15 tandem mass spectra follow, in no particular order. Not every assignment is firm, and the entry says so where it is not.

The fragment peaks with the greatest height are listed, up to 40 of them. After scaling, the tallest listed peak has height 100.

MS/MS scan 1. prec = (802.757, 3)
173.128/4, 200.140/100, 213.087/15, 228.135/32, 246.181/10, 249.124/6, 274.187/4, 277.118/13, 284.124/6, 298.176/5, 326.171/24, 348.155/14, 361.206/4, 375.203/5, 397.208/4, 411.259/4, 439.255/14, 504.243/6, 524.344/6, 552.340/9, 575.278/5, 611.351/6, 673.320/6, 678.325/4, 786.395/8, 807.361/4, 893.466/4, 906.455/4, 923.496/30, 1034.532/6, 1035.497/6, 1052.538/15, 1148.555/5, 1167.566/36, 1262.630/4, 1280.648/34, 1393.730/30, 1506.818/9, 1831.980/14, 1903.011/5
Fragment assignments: y2 = 246.18, y3 = 361.21, y5 = 611.35, y8 = 923.50, y9 = 1052.54, y10 = 1167.57, y11 = 1280.65, y12 = 1393.73, y13 = 1506.82, y16 = 1831.98, y17 = 1903.01, b2 = 228.14, b3 = 375.20, b4 = 504.24, b5 = 575.28, y9-H2O = 1034.53, y11-H2O = 1262.63, a2 = 200.14, int PD = 213.09, int FE-CO = 249.12, int FE = 277.12, int APD = 284.12, int PDI = 326.17, int FEA = 348.16, int APDI = 397.21, int PDIL = 439.26, int PDILL = 552.34, int PTNHLD = 678.33
Best match: (+57.02)-AVFEAPDILLLDEPTNHLDVK
Confidence: 70%

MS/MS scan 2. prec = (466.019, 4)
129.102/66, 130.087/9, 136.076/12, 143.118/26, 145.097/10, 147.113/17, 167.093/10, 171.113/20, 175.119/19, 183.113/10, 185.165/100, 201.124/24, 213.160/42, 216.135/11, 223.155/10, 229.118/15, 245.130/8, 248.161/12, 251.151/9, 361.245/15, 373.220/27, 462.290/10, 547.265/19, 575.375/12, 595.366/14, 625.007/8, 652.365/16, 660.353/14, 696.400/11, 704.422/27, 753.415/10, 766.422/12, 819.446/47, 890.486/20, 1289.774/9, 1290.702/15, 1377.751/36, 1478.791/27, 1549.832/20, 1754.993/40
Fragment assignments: no ion series assigned
Best match: unknown

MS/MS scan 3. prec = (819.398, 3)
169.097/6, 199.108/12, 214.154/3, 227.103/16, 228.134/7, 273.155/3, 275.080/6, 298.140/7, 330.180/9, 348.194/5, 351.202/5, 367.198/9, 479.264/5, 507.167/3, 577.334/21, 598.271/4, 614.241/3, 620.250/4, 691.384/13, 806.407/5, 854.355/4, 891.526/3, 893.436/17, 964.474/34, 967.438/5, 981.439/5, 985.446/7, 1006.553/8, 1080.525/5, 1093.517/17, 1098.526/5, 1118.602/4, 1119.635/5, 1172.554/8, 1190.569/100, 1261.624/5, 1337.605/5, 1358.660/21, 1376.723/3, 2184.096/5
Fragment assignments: y3 = 367.20, y5 = 577.33, y6 = 691.38, y7 = 806.41, y8 = 893.44, y9 = 964.47, y10 = 1093.52, y11 = 1190.57, y13 = 1358.66, b3 = 348.19, b9 = 985.45, b10 = 1098.53, y11-H2O = 1172.55, b3-H2O = 330.18, b9-H2O = 967.44, b10-H2O = 1080.53, int PA = 169.10, int PE-CO = 199.11, int PE = 227.10, int GGL = 228.13, int C(+57.02)GG = 275.08, int APE = 298.14, int PEASDN = 614.24
Best match: LSFLSYC(+57.02)GGLPAPEASDNPLGYK
Confidence: 99%

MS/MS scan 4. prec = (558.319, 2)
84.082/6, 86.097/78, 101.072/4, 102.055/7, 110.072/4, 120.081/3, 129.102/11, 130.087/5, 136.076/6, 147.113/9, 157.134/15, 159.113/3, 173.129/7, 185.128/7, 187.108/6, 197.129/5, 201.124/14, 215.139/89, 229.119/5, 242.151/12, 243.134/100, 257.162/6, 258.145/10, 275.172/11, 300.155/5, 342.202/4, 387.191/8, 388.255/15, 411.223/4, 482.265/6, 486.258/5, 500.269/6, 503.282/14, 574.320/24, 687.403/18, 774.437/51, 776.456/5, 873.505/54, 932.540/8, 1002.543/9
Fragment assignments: y1 = 147.11, y2 = 275.17, y3 = 388.26, y4 = 503.28, y5 = 574.32, y6 = 687.40, y7 = 774.44, y8 = 873.51, y9 = 1002.54, b2 = 243.13, b3 = 342.20, y1-H2O = 129.10, y1-NH3 = 130.09, y2-H2O = 257.16, y2-NH3 = 258.15, y4-NH3 = 486.26, b4-H2O = 411.22, a2 = 215.14, int LA-CO = 157.13, int VS-CO = 159.11, int SL-CO = 173.13, int LA = 185.13, int VS = 187.11, int SL = 201.12, int EV = 229.12, int LQ = 242.15, int LAD = 300.16, imm K-NH3 = 84.08, imm L/I = 86.10, imm Q = 101.07, imm E = 102.06
Best match: LEVSLADLQK
Confidence: 99%

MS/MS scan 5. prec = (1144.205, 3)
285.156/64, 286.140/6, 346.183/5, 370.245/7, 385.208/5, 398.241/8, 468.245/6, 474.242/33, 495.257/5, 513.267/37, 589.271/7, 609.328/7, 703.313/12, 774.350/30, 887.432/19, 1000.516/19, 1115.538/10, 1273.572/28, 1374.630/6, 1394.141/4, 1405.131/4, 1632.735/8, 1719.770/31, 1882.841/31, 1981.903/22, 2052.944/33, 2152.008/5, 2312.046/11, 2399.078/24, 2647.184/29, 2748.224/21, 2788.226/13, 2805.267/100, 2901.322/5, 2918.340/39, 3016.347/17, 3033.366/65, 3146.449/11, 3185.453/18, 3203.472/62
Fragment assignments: y3 = 346.18, y4 = 474.24, y5 = 589.27, y6 = 703.31, y7 = 774.35, y8 = 887.43, y9 = 1000.52, y10 = 1115.54, y14 = 1632.74, y15 = 1719.77, y16 = 1882.84, y17 = 1981.90, y18 = 2052.94, y19 = 2152.01, y20 = 2312.05, y21 = 2399.08, y22^2 = 1273.57, y23 = 2647.18, y24 = 2748.22, y24^2 = 1374.63, y25 = 2805.27, y26 = 2918.34, y27 = 3033.37, y28 = 3146.45, y29 = 3203.47, b3 = 285.16, b4 = 398.24, b5 = 513.27, y25-NH3 = 2788.23, y26-NH3 = 2901.32, y27-NH3 = 3016.35, y29-H2O = 3185.45, b5-H2O = 495.26, a4 = 370.25, int GID = 286.14, int VGID = 385.21
Best match: (+57.02)-AVGIDLGTTFSC(+57.02)VAVYSNDKC(+57.02)DIIANDQGNR
Confidence: 70%

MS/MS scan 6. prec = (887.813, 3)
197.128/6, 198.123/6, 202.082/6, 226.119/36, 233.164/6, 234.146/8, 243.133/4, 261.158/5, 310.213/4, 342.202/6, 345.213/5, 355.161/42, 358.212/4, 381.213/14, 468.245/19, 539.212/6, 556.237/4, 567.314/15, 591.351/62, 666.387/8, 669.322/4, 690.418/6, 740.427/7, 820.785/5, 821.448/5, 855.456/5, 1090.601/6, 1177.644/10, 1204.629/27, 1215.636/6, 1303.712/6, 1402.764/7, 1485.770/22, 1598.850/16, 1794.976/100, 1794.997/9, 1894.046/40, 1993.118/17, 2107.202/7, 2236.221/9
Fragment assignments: y2 = 234.15, y3 = 381.21, y5 = 591.35, y6 = 690.42, y11 = 1177.64, y14 = 1485.77, y15 = 1598.85, y17 = 1794.98, y18 = 1894.05, y19 = 1993.12, y23^3 = 820.79, b2 = 202.08, b5 = 556.24, b6 = 669.32, b5-NH3 = 539.21, int VP = 197.13, int PQ-CO = 198.12, int PQ = 226.12, int LF-CO = 233.16, int EL = 243.13, int LF = 261.16, int PVI = 310.21, int ELV = 342.20, int PQE = 355.16, int PLF = 358.21, int PQEL = 468.25, int PQELV = 567.31, int PQELVV = 666.39
Best match: SNPQELVVPVIGGH(+57.02)SGETIVPLFSK
Confidence: 70%

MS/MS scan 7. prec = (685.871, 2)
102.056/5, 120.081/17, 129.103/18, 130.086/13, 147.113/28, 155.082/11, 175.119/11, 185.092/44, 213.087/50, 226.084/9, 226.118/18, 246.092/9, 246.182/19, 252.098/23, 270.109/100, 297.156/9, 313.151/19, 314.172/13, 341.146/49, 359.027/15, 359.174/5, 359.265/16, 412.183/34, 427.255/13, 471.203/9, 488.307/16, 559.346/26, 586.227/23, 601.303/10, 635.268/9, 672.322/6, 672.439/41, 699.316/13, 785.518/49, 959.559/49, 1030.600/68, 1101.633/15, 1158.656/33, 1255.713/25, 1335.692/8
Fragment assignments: no ion series assigned
Best match: unassigned

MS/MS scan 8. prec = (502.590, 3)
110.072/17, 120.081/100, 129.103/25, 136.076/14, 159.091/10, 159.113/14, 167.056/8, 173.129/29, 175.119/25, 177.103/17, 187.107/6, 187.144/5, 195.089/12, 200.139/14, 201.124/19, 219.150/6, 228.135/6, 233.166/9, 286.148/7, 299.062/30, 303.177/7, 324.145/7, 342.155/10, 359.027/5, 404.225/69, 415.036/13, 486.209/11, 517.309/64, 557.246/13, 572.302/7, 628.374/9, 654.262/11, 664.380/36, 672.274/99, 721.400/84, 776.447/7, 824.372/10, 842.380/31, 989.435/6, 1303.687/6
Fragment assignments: y1 = 175.12, y2 = 303.18, y3 = 404.23, y4 = 517.31, y5 = 664.38, y6 = 721.40, b2 = 195.09, b3 = 342.16, b5 = 486.21, b6 = 557.25, b7 = 672.27, b9 = 842.38, y2-NH3 = 286.15, b3-H2O = 324.15, b7-H2O = 654.26, b9-H2O = 824.37, imm H = 110.07, imm F = 120.08
Best match: HGFSGADLGFITQR
Confidence: 99%

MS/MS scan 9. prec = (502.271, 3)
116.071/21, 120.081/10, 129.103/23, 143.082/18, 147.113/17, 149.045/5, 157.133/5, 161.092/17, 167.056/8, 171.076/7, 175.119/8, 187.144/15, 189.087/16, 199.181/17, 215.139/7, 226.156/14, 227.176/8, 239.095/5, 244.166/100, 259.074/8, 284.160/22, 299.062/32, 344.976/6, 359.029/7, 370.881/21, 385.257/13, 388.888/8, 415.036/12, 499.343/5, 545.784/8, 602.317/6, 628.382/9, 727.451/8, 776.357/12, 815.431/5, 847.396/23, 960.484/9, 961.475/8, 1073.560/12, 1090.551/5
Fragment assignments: y1 = 147.11, y2 = 244.17, y7 = 815.43, y10 = 1090.55, y10^2 = 545.78, y11^2 = 602.32, b2 = 189.09, y1-H2O = 129.10, y2-H2O = 226.16, b2-H2O = 171.08, b3-H2O = 284.16, a2 = 161.09, imm F = 120.08
Best match: STLLAGFDKVNDPK
Confidence: 90%

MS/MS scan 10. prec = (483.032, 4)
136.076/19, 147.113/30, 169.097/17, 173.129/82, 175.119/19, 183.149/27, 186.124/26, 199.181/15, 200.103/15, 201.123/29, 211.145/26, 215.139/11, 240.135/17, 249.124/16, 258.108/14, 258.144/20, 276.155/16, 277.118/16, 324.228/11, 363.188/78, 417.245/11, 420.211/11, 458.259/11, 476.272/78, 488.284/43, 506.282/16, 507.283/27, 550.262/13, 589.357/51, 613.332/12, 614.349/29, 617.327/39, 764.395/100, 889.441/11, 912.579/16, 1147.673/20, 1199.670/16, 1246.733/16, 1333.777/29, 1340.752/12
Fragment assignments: y1 = 147.11, y2 = 276.16, y3 = 363.19, y4 = 476.27, y5 = 589.36, y8 = 912.58, b5 = 613.33, b7 = 889.44, b11 = 1340.75, y2-H2O = 258.14, y4-H2O = 458.26, int PLI = 324.23
Best match: (+57.02)-AQKVEFEKPLILLSEK
Confidence: 30%
Other contenders: AQK(+57.02)VEFEKPLILLSEK (25%); AQKVE(+57.02)FEKPLILLSEK (15%)
The site of the modification is ambiguous.

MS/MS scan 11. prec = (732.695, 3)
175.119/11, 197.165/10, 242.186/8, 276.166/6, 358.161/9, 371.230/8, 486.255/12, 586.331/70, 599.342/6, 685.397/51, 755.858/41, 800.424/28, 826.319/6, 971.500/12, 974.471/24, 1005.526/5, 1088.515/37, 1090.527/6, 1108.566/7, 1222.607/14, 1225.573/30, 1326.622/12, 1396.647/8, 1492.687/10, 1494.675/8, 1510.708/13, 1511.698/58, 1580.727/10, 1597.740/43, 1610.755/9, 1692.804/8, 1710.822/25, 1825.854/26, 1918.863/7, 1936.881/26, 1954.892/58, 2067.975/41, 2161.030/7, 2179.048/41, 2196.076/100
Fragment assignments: no ion series assigned
Best match: no peptide assigned

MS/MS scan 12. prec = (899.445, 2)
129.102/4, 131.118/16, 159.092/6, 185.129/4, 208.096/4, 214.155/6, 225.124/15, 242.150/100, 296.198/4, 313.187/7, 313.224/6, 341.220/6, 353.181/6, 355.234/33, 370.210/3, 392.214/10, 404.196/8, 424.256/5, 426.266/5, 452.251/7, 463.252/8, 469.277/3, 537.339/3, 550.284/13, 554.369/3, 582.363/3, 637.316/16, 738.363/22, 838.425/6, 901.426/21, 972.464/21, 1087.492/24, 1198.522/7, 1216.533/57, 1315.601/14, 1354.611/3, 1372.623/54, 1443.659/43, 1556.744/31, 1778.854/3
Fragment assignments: y4 = 392.21, y5 = 463.25, y6 = 550.28, y7 = 637.32, y8 = 738.36, y9 = 901.43, y10 = 972.46, y11 = 1087.49, y12 = 1216.53, y13 = 1315.60, y14 = 1372.62, y15 = 1443.66, y16 = 1556.74, b2 = 242.15, b3 = 355.23, b6 = 582.36, y1-H2O = 129.10, y12-H2O = 1198.52, y14-H2O = 1354.61, b2-NH3 = 225.12, a2 = 214.16, a6 = 554.37, int LA = 185.13, int QLA = 313.19, int LAGV = 341.22, int QLAG = 370.21
Best match: LQLAGVEDAYTSSAGSTK
Confidence: 99%

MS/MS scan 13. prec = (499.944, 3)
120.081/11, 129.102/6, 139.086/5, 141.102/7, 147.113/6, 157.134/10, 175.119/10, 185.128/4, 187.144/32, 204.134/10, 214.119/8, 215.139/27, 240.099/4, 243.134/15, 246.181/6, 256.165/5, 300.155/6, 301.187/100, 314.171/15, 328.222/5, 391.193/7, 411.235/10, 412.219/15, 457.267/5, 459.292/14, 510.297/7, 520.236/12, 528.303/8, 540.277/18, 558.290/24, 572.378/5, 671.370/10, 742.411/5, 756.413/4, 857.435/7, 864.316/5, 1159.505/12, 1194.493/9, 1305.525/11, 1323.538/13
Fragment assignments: y1 = 204.13, y2 = 301.19, y4 = 558.29, y5 = 671.37, y6 = 742.41, y7 = 857.44, b2 = 215.14, b3 = 328.22, b4 = 457.27, b5 = 528.30, b7 = 756.41, y3-H2O = 411.24, y3-NH3 = 412.22, y4-H2O = 540.28, b5-H2O = 510.30, a2 = 187.14, int AI-CO = 157.13, int AI = 185.13, int LE = 243.13, int AID = 300.16, int LEA = 314.17
Best match: TLLEAIDAIEQPK(+57.02)
Confidence: 45%

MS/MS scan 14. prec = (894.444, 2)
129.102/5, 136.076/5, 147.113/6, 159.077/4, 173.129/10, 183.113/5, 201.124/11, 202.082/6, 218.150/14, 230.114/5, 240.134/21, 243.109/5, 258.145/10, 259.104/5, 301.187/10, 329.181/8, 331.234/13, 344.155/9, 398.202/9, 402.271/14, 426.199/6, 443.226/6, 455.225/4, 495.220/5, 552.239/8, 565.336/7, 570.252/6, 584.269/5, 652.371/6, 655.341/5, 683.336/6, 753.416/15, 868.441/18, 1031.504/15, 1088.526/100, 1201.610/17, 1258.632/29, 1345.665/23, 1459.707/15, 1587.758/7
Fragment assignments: y1 = 147.11, y2 = 218.15, y3 = 331.23, y4 = 402.27, y5 = 565.34, y6 = 652.37, y7 = 753.42, y8 = 868.44, y9 = 1031.50, y10 = 1088.53, y11 = 1201.61, y12 = 1258.63, y13 = 1345.67, y14 = 1459.71, y16 = 1587.76, b2 = 201.12, b3 = 258.15, b4 = 329.18, b5 = 443.23, y1-H2O = 129.10, b2-H2O = 183.11, b3-H2O = 240.13, b5-NH3 = 426.20, b7-NH3 = 570.25, b8-NH3 = 683.34, a2 = 173.13, a4 = 301.19, int TG = 159.08, int NS = 202.08, int TGA = 230.11, int GAN = 243.11, int NSG = 259.10, int TGAN = 344.16, imm Y = 136.08
Best match: VTGANSGIGYDTSYALAK
Confidence: 99%

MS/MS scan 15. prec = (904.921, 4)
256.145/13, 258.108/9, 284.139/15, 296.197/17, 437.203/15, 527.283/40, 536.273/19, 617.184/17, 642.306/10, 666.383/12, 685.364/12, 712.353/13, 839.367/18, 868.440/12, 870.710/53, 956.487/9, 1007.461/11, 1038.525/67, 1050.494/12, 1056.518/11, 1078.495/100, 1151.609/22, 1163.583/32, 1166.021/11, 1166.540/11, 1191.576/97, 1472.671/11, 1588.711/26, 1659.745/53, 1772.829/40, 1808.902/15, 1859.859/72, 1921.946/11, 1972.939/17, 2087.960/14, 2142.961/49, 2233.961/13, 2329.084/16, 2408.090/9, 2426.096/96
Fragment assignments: y6 = 712.35, y8 = 868.44, y10 = 1056.52, y20 = 2142.96, y22 = 2426.10, b6 = 839.37, b8 = 1007.46, b9 = 1078.50, b10 = 1191.58, b19 = 2233.96, y22-H2O = 2408.09, a9 = 1050.49, a10 = 1163.58, int PW-CO = 256.15, int QE = 258.11, int PW = 284.14
Best match: FYQERDPAAIPWSETGAEYVVESTGVFTTTDK with a sodium ion in place of a proton (+21.982 Da) (unlocalised)
Confidence: 40%

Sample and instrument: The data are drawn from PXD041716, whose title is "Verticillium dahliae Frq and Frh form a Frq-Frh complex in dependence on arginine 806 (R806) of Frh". The sample is from Verticillium dahliae JR2. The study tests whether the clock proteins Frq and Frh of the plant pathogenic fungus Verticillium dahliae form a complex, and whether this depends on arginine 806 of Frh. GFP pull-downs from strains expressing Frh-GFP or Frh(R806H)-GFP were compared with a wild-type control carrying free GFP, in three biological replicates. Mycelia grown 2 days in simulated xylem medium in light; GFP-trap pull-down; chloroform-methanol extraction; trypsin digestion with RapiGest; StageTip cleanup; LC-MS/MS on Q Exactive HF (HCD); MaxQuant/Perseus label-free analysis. Digestion enzyme: trypsin. The instrument used was Q Exactive HF. These are deconvoluted peaks, so an ion of higher charge, the precursor included, can appear at its 1+ m/z.